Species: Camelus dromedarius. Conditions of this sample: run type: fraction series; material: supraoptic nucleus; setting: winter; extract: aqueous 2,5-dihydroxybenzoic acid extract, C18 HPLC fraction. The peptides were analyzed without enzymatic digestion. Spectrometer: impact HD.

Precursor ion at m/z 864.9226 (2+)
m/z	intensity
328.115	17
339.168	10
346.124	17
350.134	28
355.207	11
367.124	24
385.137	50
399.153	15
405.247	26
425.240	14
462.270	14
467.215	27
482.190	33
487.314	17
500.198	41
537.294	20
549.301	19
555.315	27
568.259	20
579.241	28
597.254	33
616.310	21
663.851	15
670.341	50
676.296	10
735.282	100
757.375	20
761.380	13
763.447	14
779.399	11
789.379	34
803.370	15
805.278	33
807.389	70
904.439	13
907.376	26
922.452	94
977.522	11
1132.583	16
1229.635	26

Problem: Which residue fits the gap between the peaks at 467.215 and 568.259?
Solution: Gap: 101.044 | Match: threonine (T) | Residue mass: 101.048

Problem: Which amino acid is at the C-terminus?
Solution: Phenylalanine, F.

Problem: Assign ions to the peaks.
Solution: y4 at 467.215; y5 at 568.259; y8 at 922.452; y10 at 1132.583; y11 at 1229.635; y12(2+) at 663.851; b3 at 346.124; b5 at 500.198; b6 at 597.254; b8 at 807.389; b9 at 904.439; y3-18 at 350.134; b3-18 at 328.115; b4-18 at 385.137; b5-18 at 482.190; b6-18 at 579.241; b7-18 at 676.296; b8-18 at 789.379; int(SGPP) at 339.168; int(PPPI) at 405.247; int(PKETV) at 555.315; int(PKETVD) at 670.341

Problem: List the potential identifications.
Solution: EESGPPPIPKETVDSF
Posterior probability: 99%
Other candidates: none in contention

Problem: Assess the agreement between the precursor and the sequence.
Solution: The error is +3.0 ppm relative to the theoretical m/z of 864.9200.

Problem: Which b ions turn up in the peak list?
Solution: b3, b5, b6, b8 and b9.

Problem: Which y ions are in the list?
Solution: y4, y5, y8, y10, y11 and y12.